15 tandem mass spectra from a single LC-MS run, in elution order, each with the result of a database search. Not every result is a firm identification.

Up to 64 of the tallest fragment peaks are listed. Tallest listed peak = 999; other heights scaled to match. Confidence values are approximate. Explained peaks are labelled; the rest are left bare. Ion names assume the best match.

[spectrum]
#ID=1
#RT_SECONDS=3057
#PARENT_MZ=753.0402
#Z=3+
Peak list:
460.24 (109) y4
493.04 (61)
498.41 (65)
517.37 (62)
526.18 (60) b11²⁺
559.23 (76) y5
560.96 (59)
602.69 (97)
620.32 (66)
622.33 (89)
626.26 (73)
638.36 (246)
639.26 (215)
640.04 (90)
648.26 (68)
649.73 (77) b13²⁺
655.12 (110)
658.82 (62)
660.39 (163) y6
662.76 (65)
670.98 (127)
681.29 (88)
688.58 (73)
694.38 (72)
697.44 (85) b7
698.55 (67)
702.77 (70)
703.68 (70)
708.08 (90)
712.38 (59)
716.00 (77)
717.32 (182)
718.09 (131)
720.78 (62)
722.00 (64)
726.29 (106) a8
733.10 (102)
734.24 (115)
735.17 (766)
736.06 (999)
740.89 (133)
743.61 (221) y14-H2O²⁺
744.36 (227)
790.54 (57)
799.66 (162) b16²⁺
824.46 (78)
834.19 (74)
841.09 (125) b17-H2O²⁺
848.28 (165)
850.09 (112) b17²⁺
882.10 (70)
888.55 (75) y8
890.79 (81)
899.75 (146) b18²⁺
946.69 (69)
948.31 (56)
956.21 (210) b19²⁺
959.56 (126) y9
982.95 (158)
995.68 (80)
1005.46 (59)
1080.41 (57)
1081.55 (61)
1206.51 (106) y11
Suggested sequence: AAVHSAC[+57.0215]GPTVSC[+57.0215]ADITVLATR (0.90)
Chemical formula: C93H157N29O32S2 | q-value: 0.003 | Neutral mass: 2256.099 Da

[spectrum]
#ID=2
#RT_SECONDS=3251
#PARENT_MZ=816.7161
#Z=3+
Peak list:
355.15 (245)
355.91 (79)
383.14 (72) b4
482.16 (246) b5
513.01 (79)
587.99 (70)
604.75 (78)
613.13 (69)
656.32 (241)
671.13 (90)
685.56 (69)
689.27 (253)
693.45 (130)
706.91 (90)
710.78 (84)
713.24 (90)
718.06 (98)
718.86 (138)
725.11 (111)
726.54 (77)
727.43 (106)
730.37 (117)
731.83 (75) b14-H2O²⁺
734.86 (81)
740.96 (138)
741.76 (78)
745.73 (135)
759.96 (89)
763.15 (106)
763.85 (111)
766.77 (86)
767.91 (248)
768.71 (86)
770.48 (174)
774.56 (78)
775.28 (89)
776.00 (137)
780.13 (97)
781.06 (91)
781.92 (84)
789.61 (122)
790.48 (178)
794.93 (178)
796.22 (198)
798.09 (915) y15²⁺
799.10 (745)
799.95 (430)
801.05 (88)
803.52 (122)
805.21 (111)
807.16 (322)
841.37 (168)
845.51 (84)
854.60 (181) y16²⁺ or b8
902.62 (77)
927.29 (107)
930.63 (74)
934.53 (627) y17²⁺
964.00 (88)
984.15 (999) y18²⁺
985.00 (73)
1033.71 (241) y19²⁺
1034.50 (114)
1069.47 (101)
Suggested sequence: [-17.0265]-QTGLVVC[+57.0215]LPHGYDGQGPEHSSAR (0.90)
Chemical formula: C104H158N32O35S | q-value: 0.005 | Neutral mass: 2447.126 Da

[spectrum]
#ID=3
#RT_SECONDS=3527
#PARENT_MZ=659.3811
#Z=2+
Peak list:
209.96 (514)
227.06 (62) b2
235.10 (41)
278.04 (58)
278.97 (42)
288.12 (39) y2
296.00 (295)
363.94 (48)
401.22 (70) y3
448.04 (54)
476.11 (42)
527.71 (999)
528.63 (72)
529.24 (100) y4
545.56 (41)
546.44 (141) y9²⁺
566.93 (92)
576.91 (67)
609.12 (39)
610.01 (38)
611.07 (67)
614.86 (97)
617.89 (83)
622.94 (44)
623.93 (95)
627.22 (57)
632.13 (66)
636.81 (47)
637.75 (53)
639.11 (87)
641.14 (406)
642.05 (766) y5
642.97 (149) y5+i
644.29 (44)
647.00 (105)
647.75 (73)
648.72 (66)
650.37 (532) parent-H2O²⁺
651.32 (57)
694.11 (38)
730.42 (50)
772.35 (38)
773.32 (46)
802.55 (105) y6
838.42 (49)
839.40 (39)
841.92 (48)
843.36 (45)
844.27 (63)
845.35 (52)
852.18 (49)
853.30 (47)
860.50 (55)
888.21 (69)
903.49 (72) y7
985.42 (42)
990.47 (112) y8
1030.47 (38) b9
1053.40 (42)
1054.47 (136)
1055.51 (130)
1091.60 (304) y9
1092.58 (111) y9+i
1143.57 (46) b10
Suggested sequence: LITSTC[+57.0215]LQLLR (0.99)
Chemical formula: C57H104N16O17S | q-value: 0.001 | Neutral mass: 1316.748 Da

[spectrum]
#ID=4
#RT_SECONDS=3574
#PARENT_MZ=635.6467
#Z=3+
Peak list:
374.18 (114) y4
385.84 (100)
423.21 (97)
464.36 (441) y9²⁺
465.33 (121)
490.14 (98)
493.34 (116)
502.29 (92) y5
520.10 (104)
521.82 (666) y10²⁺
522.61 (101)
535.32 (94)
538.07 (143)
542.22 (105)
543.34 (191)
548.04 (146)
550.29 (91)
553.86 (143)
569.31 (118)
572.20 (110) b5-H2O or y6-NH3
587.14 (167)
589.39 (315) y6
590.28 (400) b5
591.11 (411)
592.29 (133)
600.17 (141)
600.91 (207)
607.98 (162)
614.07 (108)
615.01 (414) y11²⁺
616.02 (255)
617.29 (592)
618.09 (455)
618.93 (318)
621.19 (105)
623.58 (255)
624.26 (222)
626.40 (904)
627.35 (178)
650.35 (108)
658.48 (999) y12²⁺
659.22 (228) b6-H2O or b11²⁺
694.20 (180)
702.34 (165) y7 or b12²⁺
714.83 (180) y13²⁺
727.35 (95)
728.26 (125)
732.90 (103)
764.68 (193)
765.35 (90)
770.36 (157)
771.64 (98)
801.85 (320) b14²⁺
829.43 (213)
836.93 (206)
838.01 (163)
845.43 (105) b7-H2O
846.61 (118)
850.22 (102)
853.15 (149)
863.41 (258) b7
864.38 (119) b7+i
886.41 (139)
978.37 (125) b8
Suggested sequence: FNSQLSWDPQISQAAGR (0.99)
Chemical formula: C83H125N25O27 | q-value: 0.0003 | Neutral mass: 1903.918 Da

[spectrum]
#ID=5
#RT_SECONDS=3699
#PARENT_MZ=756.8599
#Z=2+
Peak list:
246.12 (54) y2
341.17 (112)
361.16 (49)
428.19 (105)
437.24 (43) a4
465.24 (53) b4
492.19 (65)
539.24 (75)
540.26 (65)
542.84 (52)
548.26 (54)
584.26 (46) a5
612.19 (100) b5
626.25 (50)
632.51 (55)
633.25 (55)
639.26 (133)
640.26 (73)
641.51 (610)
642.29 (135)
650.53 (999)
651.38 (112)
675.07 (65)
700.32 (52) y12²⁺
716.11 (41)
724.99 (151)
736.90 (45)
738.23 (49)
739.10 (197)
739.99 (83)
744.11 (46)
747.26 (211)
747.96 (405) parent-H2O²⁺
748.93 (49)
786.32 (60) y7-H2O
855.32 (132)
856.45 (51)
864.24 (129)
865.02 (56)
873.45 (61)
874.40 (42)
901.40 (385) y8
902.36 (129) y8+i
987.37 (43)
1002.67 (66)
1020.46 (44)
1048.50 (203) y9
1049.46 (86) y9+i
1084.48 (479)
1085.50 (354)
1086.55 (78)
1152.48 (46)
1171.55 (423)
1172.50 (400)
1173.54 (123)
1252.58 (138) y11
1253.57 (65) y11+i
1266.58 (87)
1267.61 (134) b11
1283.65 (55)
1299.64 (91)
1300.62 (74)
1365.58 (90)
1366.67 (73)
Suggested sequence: LM[+15.9949]GFFPNESEVAR (0.90)
Chemical formula: C67H101N17O21S | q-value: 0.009 | Neutral mass: 1511.705 Da

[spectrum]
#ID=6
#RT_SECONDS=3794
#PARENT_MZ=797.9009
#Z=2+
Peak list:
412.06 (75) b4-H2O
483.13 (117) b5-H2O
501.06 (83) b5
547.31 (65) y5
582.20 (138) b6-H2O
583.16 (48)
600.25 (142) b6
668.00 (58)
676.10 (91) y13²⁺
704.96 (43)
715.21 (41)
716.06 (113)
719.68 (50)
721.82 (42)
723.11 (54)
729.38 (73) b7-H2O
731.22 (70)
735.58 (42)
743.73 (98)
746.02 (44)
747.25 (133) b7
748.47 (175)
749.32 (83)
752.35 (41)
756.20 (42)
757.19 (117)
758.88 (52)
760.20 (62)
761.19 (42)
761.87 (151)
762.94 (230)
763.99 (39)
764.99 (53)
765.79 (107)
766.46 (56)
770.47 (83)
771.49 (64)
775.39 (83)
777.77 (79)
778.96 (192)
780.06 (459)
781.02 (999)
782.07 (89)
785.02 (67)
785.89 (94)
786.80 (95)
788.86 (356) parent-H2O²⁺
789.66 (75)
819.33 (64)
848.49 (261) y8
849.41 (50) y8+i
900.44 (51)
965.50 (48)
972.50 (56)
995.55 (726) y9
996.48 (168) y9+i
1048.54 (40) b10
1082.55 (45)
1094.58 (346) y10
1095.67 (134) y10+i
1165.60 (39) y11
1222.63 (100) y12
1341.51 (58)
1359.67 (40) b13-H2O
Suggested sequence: EDQGAVFSTIETVAK (0.99)
Chemical formula: C69H111N17O26 | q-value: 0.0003 | Neutral mass: 1593.787 Da

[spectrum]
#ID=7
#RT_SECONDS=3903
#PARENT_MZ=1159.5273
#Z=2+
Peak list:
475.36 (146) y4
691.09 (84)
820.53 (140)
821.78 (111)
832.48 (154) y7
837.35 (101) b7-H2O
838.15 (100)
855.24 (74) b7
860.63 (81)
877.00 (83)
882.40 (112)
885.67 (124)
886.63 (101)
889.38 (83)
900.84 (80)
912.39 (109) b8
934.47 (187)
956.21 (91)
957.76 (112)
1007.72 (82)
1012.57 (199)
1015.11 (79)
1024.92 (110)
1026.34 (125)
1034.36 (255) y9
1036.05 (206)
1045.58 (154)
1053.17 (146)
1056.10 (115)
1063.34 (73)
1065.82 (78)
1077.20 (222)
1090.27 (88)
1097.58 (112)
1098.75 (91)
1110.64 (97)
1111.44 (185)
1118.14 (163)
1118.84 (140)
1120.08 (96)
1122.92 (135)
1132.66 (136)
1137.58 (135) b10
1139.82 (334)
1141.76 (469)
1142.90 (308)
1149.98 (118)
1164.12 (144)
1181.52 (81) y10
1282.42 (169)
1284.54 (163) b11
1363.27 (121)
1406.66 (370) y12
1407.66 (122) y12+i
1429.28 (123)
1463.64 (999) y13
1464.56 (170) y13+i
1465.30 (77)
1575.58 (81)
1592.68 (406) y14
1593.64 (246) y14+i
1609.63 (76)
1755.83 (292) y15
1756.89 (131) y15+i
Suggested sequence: FTENAYEGPQFSDLDESLQK (0.90)
Chemical formula: C102H148N24O38 | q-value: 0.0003 | Neutral mass: 2317.040 Da

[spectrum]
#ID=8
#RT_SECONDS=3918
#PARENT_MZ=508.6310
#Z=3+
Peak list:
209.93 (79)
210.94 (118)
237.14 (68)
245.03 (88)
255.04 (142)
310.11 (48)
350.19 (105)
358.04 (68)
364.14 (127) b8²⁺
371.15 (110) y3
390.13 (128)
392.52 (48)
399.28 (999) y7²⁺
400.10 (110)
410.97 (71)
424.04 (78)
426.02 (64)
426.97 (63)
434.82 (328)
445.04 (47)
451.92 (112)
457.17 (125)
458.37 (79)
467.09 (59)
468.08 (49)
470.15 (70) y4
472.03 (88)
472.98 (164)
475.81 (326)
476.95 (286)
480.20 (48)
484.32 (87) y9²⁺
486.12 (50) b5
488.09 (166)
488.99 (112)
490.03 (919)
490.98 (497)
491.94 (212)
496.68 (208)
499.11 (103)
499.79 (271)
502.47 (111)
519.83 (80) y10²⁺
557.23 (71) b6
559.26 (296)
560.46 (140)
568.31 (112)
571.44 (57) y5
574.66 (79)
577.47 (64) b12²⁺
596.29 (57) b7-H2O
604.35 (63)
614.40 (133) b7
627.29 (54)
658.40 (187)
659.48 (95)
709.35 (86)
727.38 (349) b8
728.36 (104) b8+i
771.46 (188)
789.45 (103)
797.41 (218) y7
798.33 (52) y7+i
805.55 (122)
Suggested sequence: TASLLAGIPETVPVR (0.99)
Chemical formula: C68H118N18O21 | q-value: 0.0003 | Neutral mass: 1522.871 Da

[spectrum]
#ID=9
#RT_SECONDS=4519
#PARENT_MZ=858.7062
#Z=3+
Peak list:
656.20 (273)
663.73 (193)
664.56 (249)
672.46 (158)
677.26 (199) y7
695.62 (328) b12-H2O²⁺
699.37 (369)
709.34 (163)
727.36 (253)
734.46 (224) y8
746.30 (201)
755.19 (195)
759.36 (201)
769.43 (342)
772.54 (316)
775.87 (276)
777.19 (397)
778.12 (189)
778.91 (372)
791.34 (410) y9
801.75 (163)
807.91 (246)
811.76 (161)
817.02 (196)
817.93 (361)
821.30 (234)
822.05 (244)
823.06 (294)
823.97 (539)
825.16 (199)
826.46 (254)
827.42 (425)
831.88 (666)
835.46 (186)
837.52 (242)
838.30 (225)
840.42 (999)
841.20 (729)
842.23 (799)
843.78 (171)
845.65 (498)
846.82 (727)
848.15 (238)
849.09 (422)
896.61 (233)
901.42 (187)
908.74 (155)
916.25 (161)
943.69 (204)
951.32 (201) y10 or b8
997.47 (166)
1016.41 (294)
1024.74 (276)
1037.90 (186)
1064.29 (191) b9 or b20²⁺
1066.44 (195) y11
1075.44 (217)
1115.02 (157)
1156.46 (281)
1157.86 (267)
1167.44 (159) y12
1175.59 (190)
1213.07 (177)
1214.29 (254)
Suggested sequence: QC[+57.0215]SELFEGLETLTDC[+57.0215]GGGDGTTAR (0.90)
Chemical formula: C103H164N30O43S2 | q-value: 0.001 | Neutral mass: 2573.097 Da

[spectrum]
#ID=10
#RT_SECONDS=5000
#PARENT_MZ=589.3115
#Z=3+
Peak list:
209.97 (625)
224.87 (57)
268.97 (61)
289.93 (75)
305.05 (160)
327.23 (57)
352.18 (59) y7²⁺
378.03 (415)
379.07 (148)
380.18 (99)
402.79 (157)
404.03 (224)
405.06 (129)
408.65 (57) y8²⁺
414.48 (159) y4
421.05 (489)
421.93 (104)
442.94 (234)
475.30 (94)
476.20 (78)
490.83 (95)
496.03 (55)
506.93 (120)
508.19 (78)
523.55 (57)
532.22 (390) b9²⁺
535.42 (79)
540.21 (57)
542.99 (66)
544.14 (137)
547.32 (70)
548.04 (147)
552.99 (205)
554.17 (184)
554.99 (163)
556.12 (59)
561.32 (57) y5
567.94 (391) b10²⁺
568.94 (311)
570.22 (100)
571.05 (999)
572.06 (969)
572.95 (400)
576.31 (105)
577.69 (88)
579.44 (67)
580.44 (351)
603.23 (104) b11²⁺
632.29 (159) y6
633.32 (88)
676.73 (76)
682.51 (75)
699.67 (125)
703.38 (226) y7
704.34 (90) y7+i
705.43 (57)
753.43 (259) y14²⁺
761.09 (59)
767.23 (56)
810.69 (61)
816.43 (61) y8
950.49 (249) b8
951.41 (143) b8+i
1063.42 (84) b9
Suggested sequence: FIFDQDIAIAAM[+15.9949]GPIK (0.90)
Chemical formula: C82H128N18O23S | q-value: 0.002 | Neutral mass: 1764.913 Da

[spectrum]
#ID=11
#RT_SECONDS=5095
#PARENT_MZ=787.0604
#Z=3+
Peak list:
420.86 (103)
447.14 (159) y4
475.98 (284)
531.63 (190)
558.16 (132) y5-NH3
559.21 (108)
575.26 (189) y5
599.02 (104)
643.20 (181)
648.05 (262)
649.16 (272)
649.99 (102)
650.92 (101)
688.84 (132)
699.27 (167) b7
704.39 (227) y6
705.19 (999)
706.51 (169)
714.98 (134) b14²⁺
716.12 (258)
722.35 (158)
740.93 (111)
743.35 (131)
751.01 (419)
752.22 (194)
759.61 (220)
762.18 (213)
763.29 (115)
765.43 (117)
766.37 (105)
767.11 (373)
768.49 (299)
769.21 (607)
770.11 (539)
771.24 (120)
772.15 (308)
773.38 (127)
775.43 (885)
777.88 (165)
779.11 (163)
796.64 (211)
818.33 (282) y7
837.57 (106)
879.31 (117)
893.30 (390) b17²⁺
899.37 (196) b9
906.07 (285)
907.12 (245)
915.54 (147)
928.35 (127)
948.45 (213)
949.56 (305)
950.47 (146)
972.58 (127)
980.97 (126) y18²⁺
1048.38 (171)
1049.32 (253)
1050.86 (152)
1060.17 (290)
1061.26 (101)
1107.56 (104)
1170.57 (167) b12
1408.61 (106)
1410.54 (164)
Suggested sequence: LQSALADVTSAIEELNEQGQDK (0.90)
Chemical formula: C98H163N27O40 | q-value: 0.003 | Neutral mass: 2358.159 Da

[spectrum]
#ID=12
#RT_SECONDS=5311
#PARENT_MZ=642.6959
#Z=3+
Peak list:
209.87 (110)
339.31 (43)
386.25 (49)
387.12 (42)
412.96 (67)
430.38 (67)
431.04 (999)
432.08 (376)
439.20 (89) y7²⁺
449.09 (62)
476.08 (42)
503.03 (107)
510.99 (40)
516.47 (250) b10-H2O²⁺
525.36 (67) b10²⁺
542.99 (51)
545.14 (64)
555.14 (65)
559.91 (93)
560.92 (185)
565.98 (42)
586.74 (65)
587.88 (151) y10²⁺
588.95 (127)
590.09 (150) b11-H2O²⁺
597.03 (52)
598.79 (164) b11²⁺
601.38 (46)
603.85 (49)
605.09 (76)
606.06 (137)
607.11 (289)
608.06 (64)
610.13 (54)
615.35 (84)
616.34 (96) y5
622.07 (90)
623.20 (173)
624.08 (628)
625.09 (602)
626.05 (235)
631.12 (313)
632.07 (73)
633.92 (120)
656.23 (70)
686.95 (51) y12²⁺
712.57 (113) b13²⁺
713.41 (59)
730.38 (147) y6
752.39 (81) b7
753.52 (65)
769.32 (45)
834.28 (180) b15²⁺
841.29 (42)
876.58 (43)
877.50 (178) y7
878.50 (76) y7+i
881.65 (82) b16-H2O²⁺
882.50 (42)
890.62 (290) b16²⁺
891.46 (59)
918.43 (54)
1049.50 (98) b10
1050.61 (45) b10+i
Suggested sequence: VPFPLPTPSIFNLDQIK (0.90)
Chemical formula: C93H144N20O24 | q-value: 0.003 | Neutral mass: 1925.066 Da

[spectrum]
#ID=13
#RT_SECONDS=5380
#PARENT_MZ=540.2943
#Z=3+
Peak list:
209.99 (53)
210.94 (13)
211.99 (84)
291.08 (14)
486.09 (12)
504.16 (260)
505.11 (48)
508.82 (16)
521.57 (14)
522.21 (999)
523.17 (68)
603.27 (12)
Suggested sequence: VVEDAIYLLEDLAR (0.60)
Neutral mass: 1617.861 Da

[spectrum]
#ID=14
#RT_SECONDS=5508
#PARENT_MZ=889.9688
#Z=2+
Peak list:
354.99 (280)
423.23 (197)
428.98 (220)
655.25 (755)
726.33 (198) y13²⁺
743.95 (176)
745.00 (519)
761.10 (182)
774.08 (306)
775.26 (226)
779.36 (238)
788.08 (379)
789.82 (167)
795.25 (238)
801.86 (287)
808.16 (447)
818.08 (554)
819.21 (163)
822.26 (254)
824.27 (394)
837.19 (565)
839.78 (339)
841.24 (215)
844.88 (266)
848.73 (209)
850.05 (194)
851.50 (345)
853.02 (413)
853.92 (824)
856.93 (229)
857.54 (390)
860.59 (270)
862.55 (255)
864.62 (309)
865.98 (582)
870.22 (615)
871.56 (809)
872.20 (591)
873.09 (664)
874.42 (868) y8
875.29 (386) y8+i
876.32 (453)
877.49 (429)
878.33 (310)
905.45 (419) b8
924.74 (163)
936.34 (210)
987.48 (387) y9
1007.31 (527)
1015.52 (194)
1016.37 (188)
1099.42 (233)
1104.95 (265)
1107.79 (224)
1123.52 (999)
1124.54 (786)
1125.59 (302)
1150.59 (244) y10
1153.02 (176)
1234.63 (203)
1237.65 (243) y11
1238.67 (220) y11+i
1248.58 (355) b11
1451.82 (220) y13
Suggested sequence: DLVVDSYLPFVLGEGR (0.90)
Chemical formula: C82H127N19O25 | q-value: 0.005 | Neutral mass: 1777.923 Da

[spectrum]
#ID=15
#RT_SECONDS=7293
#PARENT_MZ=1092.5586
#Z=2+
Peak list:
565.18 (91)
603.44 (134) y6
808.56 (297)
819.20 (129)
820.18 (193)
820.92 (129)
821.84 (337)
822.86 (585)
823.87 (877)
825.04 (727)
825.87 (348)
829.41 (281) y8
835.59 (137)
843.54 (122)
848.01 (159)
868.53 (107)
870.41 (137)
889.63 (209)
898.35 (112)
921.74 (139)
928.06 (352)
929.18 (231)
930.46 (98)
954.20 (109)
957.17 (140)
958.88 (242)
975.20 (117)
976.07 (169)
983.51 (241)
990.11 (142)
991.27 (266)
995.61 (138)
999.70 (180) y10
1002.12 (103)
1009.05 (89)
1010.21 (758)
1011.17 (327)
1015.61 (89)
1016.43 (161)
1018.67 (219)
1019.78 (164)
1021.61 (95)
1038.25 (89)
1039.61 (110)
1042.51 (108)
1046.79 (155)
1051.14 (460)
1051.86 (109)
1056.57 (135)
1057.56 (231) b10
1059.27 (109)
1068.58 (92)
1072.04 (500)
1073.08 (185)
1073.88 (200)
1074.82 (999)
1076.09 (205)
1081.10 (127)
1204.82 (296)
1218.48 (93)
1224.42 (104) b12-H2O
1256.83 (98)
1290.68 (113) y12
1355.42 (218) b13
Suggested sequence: DVVGDTSGYYQGILLTLIGAE (0.90)
Chemical formula: C98H154N22O34 | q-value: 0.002 | Neutral mass: 2183.103 Da

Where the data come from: Digested with trypsin. The fragmentation method was CID. Fragment masses are of low resolution, good to about 0.5 m/z.